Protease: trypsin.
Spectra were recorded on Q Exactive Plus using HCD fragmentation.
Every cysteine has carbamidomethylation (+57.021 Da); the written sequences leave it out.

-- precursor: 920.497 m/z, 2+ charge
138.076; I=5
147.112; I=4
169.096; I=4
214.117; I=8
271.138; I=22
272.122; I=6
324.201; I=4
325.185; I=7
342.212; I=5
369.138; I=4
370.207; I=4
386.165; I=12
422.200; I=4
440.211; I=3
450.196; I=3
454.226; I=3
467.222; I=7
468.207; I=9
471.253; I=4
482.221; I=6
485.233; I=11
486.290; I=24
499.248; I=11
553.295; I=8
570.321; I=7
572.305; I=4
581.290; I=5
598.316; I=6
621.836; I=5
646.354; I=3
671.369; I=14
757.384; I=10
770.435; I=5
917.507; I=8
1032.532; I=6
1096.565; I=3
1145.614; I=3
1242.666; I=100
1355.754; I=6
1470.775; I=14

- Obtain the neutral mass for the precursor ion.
  1838.979 Da, i.e. (m/z − 1.00728) × 2.

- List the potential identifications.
  VNGVDIPLDFVGQPLEK [very high, 99%]

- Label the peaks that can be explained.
  1242.666: y(11), 486.290: y(4), 271.138: b(3), 671.369: y(6), 1470.775: y(13), 386.165: int. NGVD, 485.233: b(5), 468.207: b(5)-NH3, 214.117: b(2), 917.507: y(8), 467.222: b(5)-H2O, 570.321: a(6), 1032.532: y(9), 1355.754: y(12), 272.122: int. GVD, 598.316: b(6), 581.290: b(6)-NH3, 342.212: a(4), 621.836: y(11)++, 770.435: y(7), 572.305: int. PLDFV, 370.207: b(4), 147.112: y(1), 1145.614: y(10)

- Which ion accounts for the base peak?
  The peak at m/z 1242.666 comes from y(11), that is, the last 11 residues (PLDFVGQPLEK), charge 1+.

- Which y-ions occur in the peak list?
  y1, y4, y6, y7, y8, y9, y10, y11, y12 and y13.

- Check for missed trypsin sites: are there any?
  None present.

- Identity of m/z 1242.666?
  At m/z 1242.666 the ion is y(11), which denotes the last 11 residues (PLDFVGQPLEK), charge 1+.